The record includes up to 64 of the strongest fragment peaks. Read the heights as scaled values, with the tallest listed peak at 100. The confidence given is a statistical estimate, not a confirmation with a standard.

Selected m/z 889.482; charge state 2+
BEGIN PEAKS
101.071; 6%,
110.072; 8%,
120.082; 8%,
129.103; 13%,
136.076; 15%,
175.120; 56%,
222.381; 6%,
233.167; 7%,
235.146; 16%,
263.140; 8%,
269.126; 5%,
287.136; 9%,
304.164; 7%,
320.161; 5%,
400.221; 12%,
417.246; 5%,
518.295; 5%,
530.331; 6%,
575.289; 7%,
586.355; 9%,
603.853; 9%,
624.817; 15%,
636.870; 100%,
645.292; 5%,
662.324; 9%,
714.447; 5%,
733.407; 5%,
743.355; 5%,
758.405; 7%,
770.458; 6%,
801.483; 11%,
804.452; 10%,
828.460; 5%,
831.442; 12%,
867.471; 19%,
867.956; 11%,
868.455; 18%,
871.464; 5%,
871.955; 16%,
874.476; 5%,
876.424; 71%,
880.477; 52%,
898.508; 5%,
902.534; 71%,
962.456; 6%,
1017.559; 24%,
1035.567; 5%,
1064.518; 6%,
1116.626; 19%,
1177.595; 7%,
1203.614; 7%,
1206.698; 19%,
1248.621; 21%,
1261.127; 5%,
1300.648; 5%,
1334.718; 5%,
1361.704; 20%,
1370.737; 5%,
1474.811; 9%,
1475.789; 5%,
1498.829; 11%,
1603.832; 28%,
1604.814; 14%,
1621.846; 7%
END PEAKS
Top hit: VYGADRVDTSLALLER (confidence 0.99)
Molecular formula: C77H128N22O26
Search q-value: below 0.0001
Stretches of unproven order: V1-Y2, A4-D5
Peaks accounted for: 175.120 = y1, 304.164 = y2, 417.246 = y3, 530.331 = y4, 714.447 = y6, 801.483 = y7, 902.534 = y8, 1017.559 = y9, 1116.626 = y10, 636.870 = y11^2+, 758.405 = y14^2+, 263.140 = b2, 320.161 = b3, 662.324 = b6, 876.424 = b8, 1064.518 = b10, 1177.595 = b11, 1248.621 = b12, 624.817 = b12^2+, 1361.704 = b13, 1474.811 = b14, 1603.832 = b15, 287.136 = y2-NH3, 400.221 = y3-NH3, 1370.737 = y12-NH3, 831.442 = y15-NH3^2+, 645.292 = b6-NH3, 235.146 = a2, 880.477 = precursor-H2O^2+, 136.076 = immonium Y

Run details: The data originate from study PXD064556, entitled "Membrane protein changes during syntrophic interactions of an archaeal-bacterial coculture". Organisms in this study: Nitratidesulfovibrio vulgaris str. Hildenborough and Methanococcus maripaludis S2. The protein sample was treated with trypsin for digestion. MS/MS on Orbitrap Exploris 480, fragmentation by HCD.